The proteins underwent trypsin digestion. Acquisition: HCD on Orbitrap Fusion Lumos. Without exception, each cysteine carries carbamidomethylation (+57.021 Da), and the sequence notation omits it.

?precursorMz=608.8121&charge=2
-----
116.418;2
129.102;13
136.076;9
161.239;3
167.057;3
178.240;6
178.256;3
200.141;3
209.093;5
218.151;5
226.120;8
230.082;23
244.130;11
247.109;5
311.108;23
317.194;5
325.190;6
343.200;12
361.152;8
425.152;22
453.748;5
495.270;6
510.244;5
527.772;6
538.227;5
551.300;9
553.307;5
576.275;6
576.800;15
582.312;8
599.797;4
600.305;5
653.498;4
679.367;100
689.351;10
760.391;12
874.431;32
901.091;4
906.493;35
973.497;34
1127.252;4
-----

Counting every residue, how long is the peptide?
11 amino acid residues.

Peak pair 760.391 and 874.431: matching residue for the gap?
The match is asparagine (N): gap 114.040, residue mass 114.043.

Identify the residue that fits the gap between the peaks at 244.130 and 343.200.
The gap comes to 99.070. The residue that fits is valine (V), residue mass 99.068.

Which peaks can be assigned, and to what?
- y1-H2O, 129.102
- y2-H2O, 200.141
- y2, 218.151
- b2-H2O, 226.120
- b2, 244.130
- b3-H2O, 325.190
- b3, 343.200
- y10++, 551.300
- precursor-NH3++, 600.305
- y6, 689.351
- y7, 760.391
- y8, 874.431
- y9, 973.497

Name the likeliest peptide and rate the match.
DKVNALNDEAK, probability 0.99
Further peaks fit a co-eluting peptide: YM[Oxidation]NLPQHAAR (2+, m/z 608.80): b2 311.108, y3 317.194, b3 425.152, y5 582.312, y6 679.367, y8 906.493